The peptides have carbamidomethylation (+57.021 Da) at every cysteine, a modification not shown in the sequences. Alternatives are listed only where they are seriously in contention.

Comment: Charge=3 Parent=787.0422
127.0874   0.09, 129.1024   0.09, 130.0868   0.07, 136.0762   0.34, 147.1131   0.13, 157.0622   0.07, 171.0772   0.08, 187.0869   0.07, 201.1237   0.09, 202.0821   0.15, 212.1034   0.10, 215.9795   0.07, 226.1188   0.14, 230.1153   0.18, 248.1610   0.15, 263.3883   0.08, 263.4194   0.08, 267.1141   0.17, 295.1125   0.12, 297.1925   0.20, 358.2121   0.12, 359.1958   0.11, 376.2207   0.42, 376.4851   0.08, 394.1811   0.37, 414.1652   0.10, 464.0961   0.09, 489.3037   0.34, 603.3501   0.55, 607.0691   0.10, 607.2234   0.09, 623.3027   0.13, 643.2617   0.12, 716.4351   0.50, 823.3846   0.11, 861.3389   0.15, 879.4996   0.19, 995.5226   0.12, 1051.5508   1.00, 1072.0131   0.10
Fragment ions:
147.1131  y1
248.1610  y2
376.2207  y3
489.3037  y4
603.3501  y5
716.4351  y6
879.4996  y7
1051.5508  y9
202.0821  b2
129.1024  y1-H2O
130.0868  y1-NH3
358.2121  y3-H2O
359.1958  y3-NH3
414.1652  b4-H2O
643.2617  b6-NH3
861.3389  b8-NH3
201.1237  int SL
212.1034  int TQ-H2O
230.1153  int TQ
136.0762  Imm-Y
Peptide call: NSTEDIMSLSTQGDYINLQTK via the M+1 peak - more likely than not or NSTEDIMSLSTQ(deam)GDYINLQTK - less likely
Protein: Ras-related protein Rab-7L1 (RAB29, O14966); Taxon: Homo sapiens; Neutral mass: 2358.105 Da (M+1 peak)

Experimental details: Material from Homo sapiens was analysed. Digestion of the proteins employed trypsin. The method of fragmentation was HCD.